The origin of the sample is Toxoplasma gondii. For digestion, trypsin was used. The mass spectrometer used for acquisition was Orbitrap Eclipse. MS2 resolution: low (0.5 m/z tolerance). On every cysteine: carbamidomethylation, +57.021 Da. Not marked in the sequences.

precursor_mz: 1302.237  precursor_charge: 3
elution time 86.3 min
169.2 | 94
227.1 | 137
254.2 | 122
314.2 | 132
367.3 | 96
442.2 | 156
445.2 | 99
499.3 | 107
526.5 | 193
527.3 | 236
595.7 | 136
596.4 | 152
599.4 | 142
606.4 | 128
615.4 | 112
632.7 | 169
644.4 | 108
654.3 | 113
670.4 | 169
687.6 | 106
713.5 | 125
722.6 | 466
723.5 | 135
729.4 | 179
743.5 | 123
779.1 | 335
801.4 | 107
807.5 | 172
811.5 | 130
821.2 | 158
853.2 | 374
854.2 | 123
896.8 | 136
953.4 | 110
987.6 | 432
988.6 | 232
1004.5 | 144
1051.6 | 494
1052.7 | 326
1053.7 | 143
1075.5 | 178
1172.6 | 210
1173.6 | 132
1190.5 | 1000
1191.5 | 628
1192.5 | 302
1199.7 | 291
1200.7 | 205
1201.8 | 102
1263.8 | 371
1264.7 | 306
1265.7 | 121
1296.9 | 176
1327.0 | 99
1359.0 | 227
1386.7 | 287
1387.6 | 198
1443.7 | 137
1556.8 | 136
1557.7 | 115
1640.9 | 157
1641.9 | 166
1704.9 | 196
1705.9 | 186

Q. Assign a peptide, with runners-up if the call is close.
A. TCGAHSDCDADPVGLLESDLSPESQPDPFHAGM[Oxidation]TFK
Conf.: probable

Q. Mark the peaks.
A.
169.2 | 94 ?
227.1 | 137 ?
254.2 | 122 ?
314.2 | 132 ?
367.3 | 96 ?
442.2 | 156 ?
445.2 | 99 b8²⁺
499.3 | 107 a5
526.5 | 193 y9²⁺
527.3 | 236 b5
595.7 | 136 ?
596.4 | 152 ?
599.4 | 142 y5
606.4 | 128 ?
615.4 | 112 ?
632.7 | 169 y11²⁺
644.4 | 108 b12²⁺
654.3 | 113 ?
670.4 | 169 y6
687.6 | 106 ?
713.5 | 125 ?
722.6 | 466 b14²⁺
723.5 | 135 ?
729.4 | 179 b7
743.5 | 123 ?
779.1 | 335 b15²⁺
801.4 | 107 ?
807.5 | 172 y7
811.5 | 130 ?
821.2 | 158 ?
853.2 | 374 y15²⁺
854.2 | 123 ?
896.8 | 136 y16²⁺
953.4 | 110 ?
987.6 | 432 ?
988.6 | 232 ?
1004.5 | 144 b9
1051.6 | 494 y9
1052.7 | 326 y9 13C
1053.7 | 143 ?
1075.5 | 178 b10
1172.6 | 210 y32³⁺ or b11-H2O
1173.6 | 132 ?
1190.5 | 1000 b11
1191.5 | 628 b11 13C
1192.5 | 302 ?
1199.7 | 291 ?
1200.7 | 205 ?
1201.8 | 102 ?
1263.8 | 371 y11
1264.7 | 306 y11 13C
1265.7 | 121 ?
1296.9 | 176 ?
1327.0 | 99 ?
1359.0 | 227 ?
1386.7 | 287 b13
1387.6 | 198 b13 13C
1443.7 | 137 b14
1556.8 | 136 b15
1557.7 | 115 b15 13C
1640.9 | 157 ?
1641.9 | 166 ?
1704.9 | 196 y15
1705.9 | 186 y15 13C